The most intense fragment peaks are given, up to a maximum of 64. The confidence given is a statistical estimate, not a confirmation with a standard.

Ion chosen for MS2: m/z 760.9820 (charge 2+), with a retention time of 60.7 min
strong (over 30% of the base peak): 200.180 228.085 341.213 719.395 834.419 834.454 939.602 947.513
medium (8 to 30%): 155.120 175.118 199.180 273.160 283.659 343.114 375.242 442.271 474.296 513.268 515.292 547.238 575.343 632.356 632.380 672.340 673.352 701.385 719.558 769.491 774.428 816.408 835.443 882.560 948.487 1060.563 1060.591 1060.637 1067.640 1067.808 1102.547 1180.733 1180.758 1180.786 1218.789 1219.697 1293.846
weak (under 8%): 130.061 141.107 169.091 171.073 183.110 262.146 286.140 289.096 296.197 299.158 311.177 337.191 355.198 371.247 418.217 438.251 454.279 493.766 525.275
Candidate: NILIQGITILAPVR (prob. 99%)
Modifications: none
Molecular formula: C70H125N19O18
Monoisotopic mass: 1519.9450 Da
Error: +2.9 ppm
Intensity explained: 21%
Backbone bonds with an ion: 9 of 13
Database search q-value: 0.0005
Residues the ladder does not order: N1-I2, T8-L10, P12-V13
Peaks accounted for:
m/z 175.118: y1
m/z 341.213: b3
m/z 371.247: y3
m/z 442.271: y4
m/z 769.491: y7
m/z 882.560: y8
m/z 939.602: y9
m/z 1067.640: y10
m/z 1180.733: y11
m/z 1293.846: y12

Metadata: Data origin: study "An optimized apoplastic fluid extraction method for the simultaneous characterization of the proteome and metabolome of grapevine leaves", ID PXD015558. The specimen is from Vitis vinifera. Recorded for this sample: material: leaf apoplastic fluid; extract: apoplastic proteins, methanol/ammonium acetate precipitated, in-gel trypsin digest. Digestion protease: trypsin. Which instrument? TripleTOF 6600.